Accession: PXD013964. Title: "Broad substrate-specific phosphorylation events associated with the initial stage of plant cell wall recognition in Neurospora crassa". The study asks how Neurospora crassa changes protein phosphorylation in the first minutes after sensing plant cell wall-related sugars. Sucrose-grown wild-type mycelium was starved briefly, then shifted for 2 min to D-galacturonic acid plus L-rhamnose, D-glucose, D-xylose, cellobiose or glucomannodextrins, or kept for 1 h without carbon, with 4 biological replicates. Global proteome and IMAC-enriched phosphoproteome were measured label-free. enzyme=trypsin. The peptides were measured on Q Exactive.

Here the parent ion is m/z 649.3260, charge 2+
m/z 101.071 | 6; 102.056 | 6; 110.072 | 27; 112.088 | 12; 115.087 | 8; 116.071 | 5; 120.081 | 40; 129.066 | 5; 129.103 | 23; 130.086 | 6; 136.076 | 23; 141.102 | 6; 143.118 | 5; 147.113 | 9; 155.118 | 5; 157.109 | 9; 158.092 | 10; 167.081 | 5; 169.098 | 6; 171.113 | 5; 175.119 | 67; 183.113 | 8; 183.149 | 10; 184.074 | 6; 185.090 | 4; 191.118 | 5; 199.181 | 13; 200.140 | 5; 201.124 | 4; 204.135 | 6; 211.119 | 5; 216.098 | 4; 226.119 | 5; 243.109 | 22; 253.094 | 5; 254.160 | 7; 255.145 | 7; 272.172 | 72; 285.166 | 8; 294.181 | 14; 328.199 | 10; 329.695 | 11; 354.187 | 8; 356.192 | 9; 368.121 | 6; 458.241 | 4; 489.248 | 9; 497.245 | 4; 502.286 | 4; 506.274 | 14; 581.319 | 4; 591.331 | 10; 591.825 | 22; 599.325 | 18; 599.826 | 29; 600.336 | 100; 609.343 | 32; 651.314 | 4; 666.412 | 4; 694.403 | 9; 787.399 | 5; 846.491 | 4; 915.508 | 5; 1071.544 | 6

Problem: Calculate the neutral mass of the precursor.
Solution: Take the m/z, subtract 1.00728, multiply what remains by 2, and you get 1296.637 Da.

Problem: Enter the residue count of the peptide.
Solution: Length: 10 residues.

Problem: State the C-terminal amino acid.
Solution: It is arginine (R).

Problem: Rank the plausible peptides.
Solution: RQS[+79.9663]QVIPSFR
Estimated confidence: 0.99
Other candidates: none close

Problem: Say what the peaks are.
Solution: {"600.34": "precursor-H3PO4 2+", "175.12": "y1", "120.08": "imm F", "506.27": "y4", "112.09": "imm R-NH3", "158.09": "y1-NH3", "157.11": "y1-H2O", "694.40": "b6-H3PO4", "489.25": "y4-NH3", "354.19": "b3-H3PO4", "285.17": "b2", "101.07": "imm Q", "915.51": "y8-H3PO4", "846.49": "y7", "581.32": "b5-H3PO4"}

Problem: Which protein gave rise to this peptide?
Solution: SAM and PH domain-containing protein (ham-9, Q7S041), residues 493 to 502.

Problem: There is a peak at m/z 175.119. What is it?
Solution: Ion: y1. m/z: 175.119. Corresponds to the last residue (R), charge 1+.

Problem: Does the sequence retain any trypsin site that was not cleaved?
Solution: 1: after R1.